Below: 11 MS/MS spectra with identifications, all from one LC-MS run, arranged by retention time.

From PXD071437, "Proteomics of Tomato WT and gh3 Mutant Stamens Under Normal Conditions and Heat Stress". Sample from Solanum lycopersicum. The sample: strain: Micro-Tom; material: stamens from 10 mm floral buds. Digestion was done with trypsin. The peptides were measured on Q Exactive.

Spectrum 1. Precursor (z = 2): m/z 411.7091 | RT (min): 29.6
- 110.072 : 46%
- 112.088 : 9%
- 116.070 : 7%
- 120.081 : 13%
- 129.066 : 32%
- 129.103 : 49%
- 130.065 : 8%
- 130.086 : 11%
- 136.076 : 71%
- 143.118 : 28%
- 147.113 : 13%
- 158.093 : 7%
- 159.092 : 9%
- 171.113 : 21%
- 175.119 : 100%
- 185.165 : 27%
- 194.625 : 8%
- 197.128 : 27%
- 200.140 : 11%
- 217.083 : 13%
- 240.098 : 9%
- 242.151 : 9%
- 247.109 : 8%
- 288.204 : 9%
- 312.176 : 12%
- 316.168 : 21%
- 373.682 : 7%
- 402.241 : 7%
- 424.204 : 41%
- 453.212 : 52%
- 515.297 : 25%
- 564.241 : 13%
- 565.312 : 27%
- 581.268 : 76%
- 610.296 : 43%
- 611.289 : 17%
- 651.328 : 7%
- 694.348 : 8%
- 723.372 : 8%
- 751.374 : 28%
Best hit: AGLQYDR (prob. 98%)
PTMs: none
From protein: Transportin-1 (LOC101246483, A0A3Q7FF18)
Residues: 626-632
Residues the ladder does not order: Y5-D6
Annotated peaks: {"175.119": "y1 +R", "453.212": "y3 +YD", "581.268": "y4 +Q", "694.348": "y5 +L", "751.374": "y6 +G", "129.066": "b2 +AG", "242.151": "b3 +L", "158.093": "y1-NH3", "564.241": "y4-NH3", "143.118": "internal GL-CO", "171.113": "internal GL", "112.088": "imm. R-NH3", "136.076": "imm. Y"}

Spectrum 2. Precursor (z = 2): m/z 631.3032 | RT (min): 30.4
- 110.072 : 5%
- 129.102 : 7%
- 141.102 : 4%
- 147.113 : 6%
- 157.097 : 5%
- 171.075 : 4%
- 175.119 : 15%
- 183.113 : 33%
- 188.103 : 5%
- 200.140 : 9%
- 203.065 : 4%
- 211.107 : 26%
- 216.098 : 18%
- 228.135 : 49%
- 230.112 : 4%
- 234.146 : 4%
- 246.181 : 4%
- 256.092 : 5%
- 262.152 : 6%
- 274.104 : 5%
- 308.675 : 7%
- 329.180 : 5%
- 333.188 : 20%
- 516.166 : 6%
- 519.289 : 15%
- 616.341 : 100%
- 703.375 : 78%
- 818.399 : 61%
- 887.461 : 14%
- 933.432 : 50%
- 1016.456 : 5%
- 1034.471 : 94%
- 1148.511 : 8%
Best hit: LNTDDSPSVASR (prob. 99%)
PTMs: none
From protein: Thioredoxin domain-containing protein (LOC101261858, A0A3Q7ICA0)
Residues: 134-145
Residues the ladder does not order: S8-V9
Annotated peaks: {"175.119": "y1 +R", "262.152": "y2 +S", "333.188": "y3 +A", "519.289": "y5 +SV", "616.341": "y6 +P", "308.675": "y6++", "703.375": "y7 +S", "818.399": "y8 +D", "933.432": "y9 +D", "1034.471": "y10 +T", "1148.511": "y11 +N", "228.135": "b2 +LN", "329.180": "b3 +T", "1016.456": "y10-H2O", "211.107": "b2-NH3", "200.140": "a2", "188.103": "internal NT-CO", "203.065": "internal DS", "216.098": "internal NT"}

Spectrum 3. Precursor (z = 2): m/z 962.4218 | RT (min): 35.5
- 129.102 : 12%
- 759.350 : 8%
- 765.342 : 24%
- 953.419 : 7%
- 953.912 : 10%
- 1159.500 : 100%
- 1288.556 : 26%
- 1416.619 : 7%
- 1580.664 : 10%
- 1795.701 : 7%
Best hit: KSEYQEPSSEYGSGYGR (prob. 90%)
PTMs: none
From protein: Uncharacterized protein (A0A3Q7FB67)
Residues: 201-217
Residues the ladder does not order: K1-Y4, P7-E10, Y11-R17
Annotated peaks: {"759.350": "y7", "1159.500": "y11", "1288.556": "y12 +E", "1416.619": "y13 +Q", "765.342": "b6", "953.419": "prec-H2O++", "953.912": "prec-NH3++"}

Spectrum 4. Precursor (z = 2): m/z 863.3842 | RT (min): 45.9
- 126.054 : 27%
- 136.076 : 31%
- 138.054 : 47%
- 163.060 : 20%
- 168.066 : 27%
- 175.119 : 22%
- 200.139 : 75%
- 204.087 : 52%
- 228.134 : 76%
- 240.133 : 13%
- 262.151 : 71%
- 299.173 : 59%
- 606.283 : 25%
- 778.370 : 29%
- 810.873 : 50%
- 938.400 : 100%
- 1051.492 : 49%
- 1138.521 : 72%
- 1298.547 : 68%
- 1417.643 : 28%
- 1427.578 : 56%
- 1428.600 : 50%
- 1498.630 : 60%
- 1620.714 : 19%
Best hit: NLAEC(+57.02)SLC(+57.02)ATTQDSR (prob. 99%)
PTMs: carbamidomethylation on C5 and carbamidomethylation on C8
From protein: Apoptosis inhibitor 5 (LOC101263471, A0A3Q7IAL1)
Residues: 304-318
Residues the ladder does not order: N1-L2, A9-T10, T11-D13
Annotated peaks: {"175.119": "y1 +R", "262.151": "y2 +S", "606.283": "y5 +TQD", "778.370": "y7 +AT", "938.400": "y8 +C(+57.02)", "1051.492": "y9 +L", "1138.521": "y10 +S", "1298.547": "y11 +C(+57.02)", "1427.578": "y12 +E", "1498.630": "y13 +A", "228.134": "b2 +NL", "299.173": "b3 +A", "200.139": "a2"}

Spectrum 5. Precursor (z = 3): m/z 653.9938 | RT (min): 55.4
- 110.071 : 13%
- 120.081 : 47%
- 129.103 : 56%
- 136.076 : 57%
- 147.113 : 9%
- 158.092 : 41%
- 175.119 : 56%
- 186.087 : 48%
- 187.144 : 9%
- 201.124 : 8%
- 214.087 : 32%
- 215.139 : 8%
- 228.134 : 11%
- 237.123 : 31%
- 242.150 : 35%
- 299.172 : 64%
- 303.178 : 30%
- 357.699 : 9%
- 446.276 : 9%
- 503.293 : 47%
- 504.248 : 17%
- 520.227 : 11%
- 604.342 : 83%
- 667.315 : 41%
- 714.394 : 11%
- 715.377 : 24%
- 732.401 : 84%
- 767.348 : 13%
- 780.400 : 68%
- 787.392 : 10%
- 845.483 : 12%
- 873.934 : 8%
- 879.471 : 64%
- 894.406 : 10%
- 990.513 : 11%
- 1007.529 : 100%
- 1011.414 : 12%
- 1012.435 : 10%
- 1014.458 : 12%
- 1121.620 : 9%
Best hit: TYKEAYEETLQTGSALR (prob. 90%)
PTMs: none
From protein: Long-chain-fatty-acid--CoA ligase (LOC101262955, A0A3Q7F0U3)
Residues: 80-96
Residues the ladder does not order: T1-E8, S14-L16
Annotated peaks: {"175.119": "y1 +R", "446.276": "y4 +SAL", "503.293": "y5 +G", "604.342": "y6 +T", "732.401": "y7 +Q", "845.483": "y8 +L", "1014.458": "b8", "158.092": "y1-NH3", "714.394": "y7-H2O", "715.377": "y7-NH3", "357.699": "y7-H2O++", "504.248": "b4-H2O", "237.123": "a2", "187.144": "internal TL-CO", "215.139": "internal TL", "242.150": "internal LQ", "136.076": "imm. Y"}
Likely co-fragmented peptide: NAIQVIYSQGGR (2+), giving b2 186.087, b3 299.172, y6 667.315, y7 780.400, y8 879.471, y9 1007.529

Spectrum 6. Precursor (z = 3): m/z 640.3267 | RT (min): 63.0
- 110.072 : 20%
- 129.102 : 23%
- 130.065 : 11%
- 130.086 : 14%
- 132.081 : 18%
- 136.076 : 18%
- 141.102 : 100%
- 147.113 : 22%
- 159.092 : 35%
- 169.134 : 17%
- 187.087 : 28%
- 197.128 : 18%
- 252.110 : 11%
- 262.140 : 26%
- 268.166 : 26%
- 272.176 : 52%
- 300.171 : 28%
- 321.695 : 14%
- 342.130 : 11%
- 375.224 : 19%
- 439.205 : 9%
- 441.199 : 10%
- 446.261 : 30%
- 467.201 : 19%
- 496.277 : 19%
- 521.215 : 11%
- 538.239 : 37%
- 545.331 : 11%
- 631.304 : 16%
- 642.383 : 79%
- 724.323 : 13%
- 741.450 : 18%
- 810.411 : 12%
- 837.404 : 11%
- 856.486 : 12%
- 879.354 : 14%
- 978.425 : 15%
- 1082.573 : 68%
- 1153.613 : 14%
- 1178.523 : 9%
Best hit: LWNTNHAPEDVPVALDK (prob. 99%)
PTMs: none
From protein: NADP-dependent oxidoreductase domain-containing protein (LOC101256514, A0A3Q7I069)
Residues: 84-100
Residues the ladder does not order: L1-W2, N3-H6, P8-E9
Annotated peaks: {"147.113": "y1 +K", "262.140": "y2 +D", "375.224": "y3 +L", "446.261": "y4 +A", "545.331": "y5 +V", "642.383": "y6 +P", "321.695": "y6++", "741.450": "y7 +V", "856.486": "y8 +D", "1082.573": "y10 +PE", "1153.613": "y11 +A", "810.411": "y15++", "300.171": "b2 +LW", "837.404": "b7", "1178.523": "b10 +PED", "129.102": "y1-H2O", "130.086": "y1-NH3", "272.176": "a2", "169.134": "internal VP-CO", "197.128": "internal VP", "252.110": "internal NH", "268.166": "internal PVA", "342.130": "internal PED", "441.199": "internal PEDV", "467.201": "internal NTNH", "496.277": "internal PVALD", "110.072": "imm. H", "159.092": "imm. W"}

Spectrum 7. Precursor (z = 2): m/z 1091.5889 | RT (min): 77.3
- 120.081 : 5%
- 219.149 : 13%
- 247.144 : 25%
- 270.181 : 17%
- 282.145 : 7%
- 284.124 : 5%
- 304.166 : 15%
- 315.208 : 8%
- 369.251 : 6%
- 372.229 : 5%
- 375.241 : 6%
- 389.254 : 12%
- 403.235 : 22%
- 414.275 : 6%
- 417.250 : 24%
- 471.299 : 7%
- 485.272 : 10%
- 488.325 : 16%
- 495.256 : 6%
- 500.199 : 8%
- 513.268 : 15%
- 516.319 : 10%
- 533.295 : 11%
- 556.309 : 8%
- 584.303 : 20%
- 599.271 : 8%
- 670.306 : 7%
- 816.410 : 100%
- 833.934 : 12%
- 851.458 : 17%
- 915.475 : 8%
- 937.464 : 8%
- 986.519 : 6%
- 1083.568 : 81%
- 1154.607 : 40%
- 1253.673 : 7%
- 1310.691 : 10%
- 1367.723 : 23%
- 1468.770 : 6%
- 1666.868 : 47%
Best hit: VFVGLPTTGGVAPAVPADSEVAK (prob. 98%)
PTMs: none
From protein: Phosphorus transporter (LOC101258422, K4BDP2)
Residues: 335-357
Residues the ladder does not order: V1-F2, V3-G4, P6-T7, P16-D18, S19-K23
Annotated peaks: {"533.295": "y5", "816.410": "y8 +PAD", "915.475": "y9 +V", "986.519": "y10 +A", "1083.568": "y11 +P", "1154.607": "y12 +A", "1253.673": "y13 +V", "1310.691": "y14 +G", "1367.723": "y15 +G", "1468.770": "y16 +T", "1666.868": "y18 +PT", "833.934": "y18++", "247.144": "b2 +VF", "403.235": "b4 +VG", "516.319": "b5 +L", "219.149": "a2", "375.241": "a4", "488.325": "a5", "270.181": "internal VGL", "284.124": "internal PAD", "304.166": "internal FVG", "417.250": "internal FVGL", "500.199": "internal PADSE", "513.268": "internal PTTGGV", "599.271": "internal PADSEV", "120.081": "imm. F"}

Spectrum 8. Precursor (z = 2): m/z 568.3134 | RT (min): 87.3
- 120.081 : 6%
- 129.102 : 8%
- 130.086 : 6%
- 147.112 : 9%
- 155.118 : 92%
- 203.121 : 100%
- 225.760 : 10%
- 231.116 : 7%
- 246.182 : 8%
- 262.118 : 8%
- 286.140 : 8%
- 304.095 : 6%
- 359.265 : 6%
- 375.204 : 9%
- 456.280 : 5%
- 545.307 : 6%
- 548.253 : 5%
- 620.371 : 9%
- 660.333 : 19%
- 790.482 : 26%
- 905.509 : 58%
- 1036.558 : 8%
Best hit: VMDGLFNLVK (prob. 99%)
PTMs: none
From protein: oligopeptidase A (LOC101254150, A0A3Q7FYP5)
Residues: 477-486
Residues the ladder does not order: G4-L5, F6-N7
Annotated peaks: {"147.112": "y1 +K", "246.182": "y2 +V", "359.265": "y3 +L", "620.371": "y5 +FN", "790.482": "y7 +GL", "905.509": "y8 +D", "1036.558": "y9 +M", "231.116": "b2 +VM", "129.102": "y1-H2O", "130.086": "y1-NH3", "456.280": "y4-NH3", "203.121": "a2", "262.118": "internal FN", "286.140": "internal DGL", "304.095": "internal MDG", "375.204": "internal LFN", "120.081": "imm. F"}

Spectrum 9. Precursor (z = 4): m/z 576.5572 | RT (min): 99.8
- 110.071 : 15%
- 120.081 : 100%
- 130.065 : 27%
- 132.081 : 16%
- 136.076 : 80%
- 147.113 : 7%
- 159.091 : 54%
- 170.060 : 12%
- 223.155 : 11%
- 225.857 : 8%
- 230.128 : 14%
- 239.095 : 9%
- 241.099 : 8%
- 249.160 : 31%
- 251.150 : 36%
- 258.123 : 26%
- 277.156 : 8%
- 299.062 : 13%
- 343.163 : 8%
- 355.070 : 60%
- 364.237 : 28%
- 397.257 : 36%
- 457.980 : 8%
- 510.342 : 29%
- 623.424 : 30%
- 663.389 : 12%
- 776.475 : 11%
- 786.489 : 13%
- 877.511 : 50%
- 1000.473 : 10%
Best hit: WAIDNLADKDDIFYIIHIK (prob. 90%)
PTMs: none
From protein: UspA domain-containing protein (A0A3Q7I0B5)
Residues: 65-83
Residues the ladder does not order: W1-A2, I3-F13, H17-I18
Annotated peaks: {"147.113": "y1 +K", "397.257": "y3 +HI", "510.342": "y4 +I", "623.424": "y5 +I", "786.489": "y6 +Y", "258.123": "b2 +WA", "230.128": "a2", "223.155": "internal IH-CO", "249.160": "internal YI-CO", "251.150": "internal IH", "277.156": "internal YI", "343.163": "internal IDN", "364.237": "internal IIH", "110.071": "imm. H", "120.081": "imm. F", "136.076": "imm. Y", "159.091": "imm. W"}

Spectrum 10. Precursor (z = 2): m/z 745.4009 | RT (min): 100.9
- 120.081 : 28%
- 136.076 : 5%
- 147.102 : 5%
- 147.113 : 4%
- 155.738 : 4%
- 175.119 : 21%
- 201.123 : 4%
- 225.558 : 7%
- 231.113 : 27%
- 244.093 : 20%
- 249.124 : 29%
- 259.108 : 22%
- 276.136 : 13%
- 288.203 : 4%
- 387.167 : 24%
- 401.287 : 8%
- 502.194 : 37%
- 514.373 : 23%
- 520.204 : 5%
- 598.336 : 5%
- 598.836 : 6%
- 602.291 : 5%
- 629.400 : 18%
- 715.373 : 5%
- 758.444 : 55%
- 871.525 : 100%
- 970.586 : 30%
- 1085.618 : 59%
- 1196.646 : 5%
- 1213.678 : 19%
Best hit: EFQDVLEDIIIR (prob. 99%)
PTMs: none
From protein: NADH:ubiquinone reductase (non-electrogenic) (A0A3Q7HCS1)
Residues: 400-411
Residues the ladder does not order: E1-F2
Annotated peaks: {"175.119": "y1 +R", "288.203": "y2 +I", "401.287": "y3 +I", "514.373": "y4 +I", "629.400": "y5 +D", "758.444": "y6 +E", "871.525": "y7 +L", "970.586": "y8 +V", "1085.618": "y9 +D", "1213.678": "y10 +Q", "520.204": "b4", "1196.646": "y10-NH3", "598.336": "y10-H2O++", "598.836": "y10-NH3++", "259.108": "b2-H2O", "387.167": "b3-H2O", "502.194": "b4-H2O", "249.124": "a2", "244.093": "internal QD", "276.136": "internal FQ", "120.081": "imm. F"}

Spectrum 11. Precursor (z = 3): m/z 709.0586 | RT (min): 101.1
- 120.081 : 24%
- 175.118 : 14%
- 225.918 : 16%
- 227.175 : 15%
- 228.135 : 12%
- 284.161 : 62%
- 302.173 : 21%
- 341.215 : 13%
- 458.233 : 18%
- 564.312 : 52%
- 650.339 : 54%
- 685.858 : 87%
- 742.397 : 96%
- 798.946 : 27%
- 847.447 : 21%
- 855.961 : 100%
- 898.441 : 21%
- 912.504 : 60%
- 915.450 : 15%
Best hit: STLLNLLAGDLVPTEGEARR (prob. 90%)
PTMs: none
From protein: ABC transporter domain-containing protein (A0A3Q7I185)
Residues: 543-562
Residues the ladder does not order: S1-L3, G9-D10, L11-V12, P13-R19
Annotated peaks: {"175.118": "y1 +R", "915.450": "y8", "458.233": "y8++", "564.312": "y10++ +LV", "650.339": "y12++ +GD", "685.858": "y13++ +A", "742.397": "y14++ +L", "798.946": "y15++ +L", "855.961": "y16++ +N", "912.504": "y17++ +L", "302.173": "b3 +STL", "898.441": "y8-NH3", "847.447": "y16-NH3++", "284.161": "b3-H2O", "227.175": "internal LL", "228.135": "internal LN"}